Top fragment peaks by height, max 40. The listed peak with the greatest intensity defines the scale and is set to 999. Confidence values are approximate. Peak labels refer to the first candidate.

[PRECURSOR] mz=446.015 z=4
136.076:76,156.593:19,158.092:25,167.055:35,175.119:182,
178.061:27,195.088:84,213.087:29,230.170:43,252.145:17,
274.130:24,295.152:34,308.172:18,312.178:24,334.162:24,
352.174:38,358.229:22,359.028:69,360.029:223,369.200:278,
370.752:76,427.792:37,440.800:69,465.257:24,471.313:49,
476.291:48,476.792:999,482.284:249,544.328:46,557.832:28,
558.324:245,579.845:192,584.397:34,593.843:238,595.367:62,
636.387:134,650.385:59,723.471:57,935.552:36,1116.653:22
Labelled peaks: {"136.076": "immonium Y", "156.593": "y(2)++", "158.092": "y(1)-NH3+", "175.119": "y(1)+", "195.088": "internal GH", "213.087": "internal PD", "230.170": "intact tag", "295.152": "y(2)-NH3+", "308.172": "internal LGH", "312.178": "y(2)+", "352.174": "y(3)-NH3+", "358.229": "b(2)+", "369.200": "y(3)+", "370.752": "b(5)++", "465.257": "y(4)-NH3+", "471.313": "b(3)+", "476.792": "b(7)++", "482.284": "y(4)+", "558.324": "b(8)++", "584.397": "b(4)+", "593.843": "b(9)++", "595.367": "y(5)+", "650.385": "b(10)++", "723.471": "b(5)-NH3+", "935.552": "b(7)-NH3+"}
Proposed peptides:
1. [TMT6plex]-AGLLRPDYALLGHR, probability 99%
Modified residues: a TMT 6/10/11-plex tag on the N-terminus; Backbone bonds with an ion: 11 of 13; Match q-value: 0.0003; Protein match: N-acetylmuramoyl-L-alanine amidase (PGLYRP2, Q96PD5); Position in protein: 510-523; Order not shown by the fragments: A1-G2, P6-D7

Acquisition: The material is from Homo sapiens. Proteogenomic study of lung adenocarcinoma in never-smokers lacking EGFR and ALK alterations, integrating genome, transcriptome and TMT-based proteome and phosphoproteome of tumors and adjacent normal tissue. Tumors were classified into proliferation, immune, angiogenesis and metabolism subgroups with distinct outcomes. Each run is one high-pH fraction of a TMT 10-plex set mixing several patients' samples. enzyme=trypsin. Spectra were acquired by HCD fragmentation; the instrument was Q Exactive.